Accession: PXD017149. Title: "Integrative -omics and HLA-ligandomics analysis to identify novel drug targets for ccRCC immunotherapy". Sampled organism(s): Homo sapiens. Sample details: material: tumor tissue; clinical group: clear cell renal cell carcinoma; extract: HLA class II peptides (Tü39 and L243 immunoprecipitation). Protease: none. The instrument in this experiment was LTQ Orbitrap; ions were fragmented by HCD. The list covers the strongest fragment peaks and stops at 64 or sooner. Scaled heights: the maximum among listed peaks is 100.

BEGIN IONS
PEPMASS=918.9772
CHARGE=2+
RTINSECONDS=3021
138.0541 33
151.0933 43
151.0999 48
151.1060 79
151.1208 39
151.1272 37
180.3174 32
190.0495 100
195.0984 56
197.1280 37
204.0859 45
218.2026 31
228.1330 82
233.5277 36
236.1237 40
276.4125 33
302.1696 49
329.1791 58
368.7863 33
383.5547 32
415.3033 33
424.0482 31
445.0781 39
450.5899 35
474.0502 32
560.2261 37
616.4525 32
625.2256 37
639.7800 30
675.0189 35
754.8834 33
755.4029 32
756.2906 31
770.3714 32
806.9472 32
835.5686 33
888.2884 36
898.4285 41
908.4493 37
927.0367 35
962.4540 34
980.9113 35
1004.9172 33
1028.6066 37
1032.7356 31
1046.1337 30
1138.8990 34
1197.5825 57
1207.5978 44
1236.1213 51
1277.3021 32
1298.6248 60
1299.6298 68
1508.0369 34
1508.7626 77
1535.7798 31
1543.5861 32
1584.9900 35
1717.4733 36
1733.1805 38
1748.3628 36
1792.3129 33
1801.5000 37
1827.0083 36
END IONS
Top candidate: INTPLTTTSGNLHGQPVS (very likely, 90%)
PTMs: none
Formula: C78H129N23O28
Share of listed intensity explained: 21%
Bonds covered: 6 of 17
Protein: Arginase-1 (ARG1, P05089)
Organism: Homo sapiens
Ion assignments: 302.1696 (y3+), 908.4493 (y9+), 1197.5825 (y12+), 1298.6248 (y13+), 1508.7626 (y15+), 754.8834 (y15++), 228.1330 (b2+), 329.1791 (b3+), 1535.7798 (b15+), 1299.6298 (y13+ isotope)